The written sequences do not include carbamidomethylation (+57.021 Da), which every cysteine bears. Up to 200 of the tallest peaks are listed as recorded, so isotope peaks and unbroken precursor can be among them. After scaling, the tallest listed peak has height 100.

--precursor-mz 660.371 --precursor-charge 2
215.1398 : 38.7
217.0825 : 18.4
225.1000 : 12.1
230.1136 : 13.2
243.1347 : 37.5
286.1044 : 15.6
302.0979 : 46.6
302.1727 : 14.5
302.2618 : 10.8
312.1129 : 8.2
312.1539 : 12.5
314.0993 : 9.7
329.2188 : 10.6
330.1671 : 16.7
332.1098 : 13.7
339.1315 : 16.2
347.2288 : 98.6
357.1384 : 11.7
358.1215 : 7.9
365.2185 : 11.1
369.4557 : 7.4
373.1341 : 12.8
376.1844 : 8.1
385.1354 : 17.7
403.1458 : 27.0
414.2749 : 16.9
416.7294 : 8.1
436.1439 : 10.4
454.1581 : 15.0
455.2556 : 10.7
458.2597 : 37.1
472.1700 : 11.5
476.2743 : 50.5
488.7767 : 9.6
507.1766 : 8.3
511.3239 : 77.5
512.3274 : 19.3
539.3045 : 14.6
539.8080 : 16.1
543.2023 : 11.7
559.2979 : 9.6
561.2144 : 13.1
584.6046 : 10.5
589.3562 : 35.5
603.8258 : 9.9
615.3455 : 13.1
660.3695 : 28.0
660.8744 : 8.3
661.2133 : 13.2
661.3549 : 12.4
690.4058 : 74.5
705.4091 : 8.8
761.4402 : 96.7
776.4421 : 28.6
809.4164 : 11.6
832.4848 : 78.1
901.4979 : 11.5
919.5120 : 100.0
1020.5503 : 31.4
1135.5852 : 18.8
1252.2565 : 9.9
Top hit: LETK(lac)AGHPPAVK
Certainty: 0.85
Modifications: lactylation on K4; Share of listed intensity explained: 24%; Bonds covered: 7 of 11; Neutral mass: 1318.727 Da; Order not fixed by the main ion series: G6-H7, P9-K12
Ions assigned: y_5 (511.3239), a_2 (215.1398), b_2 (243.1347), y_8 (776.4421), p++ (660.3695), y_5 isotope (512.3274), y_4 (414.2749), y_10++ isotope (539.8080), y_10++ (539.3045), b_5 (615.3455), b_7 (809.4164), y_11++ (603.8258), y_9++ (488.7767), y_7 (705.4091), p++ isotope (660.8744)

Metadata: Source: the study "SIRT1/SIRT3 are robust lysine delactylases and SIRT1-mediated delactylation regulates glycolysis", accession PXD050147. The sample analysed here came from Homo sapiens. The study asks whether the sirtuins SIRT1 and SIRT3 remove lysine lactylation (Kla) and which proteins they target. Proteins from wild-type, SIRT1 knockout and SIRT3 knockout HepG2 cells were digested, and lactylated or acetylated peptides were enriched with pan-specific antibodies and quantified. The proteins were cleaved with trypsin. For these measurements the instrument was Q Exactive HF and fragmentation was done by HCD.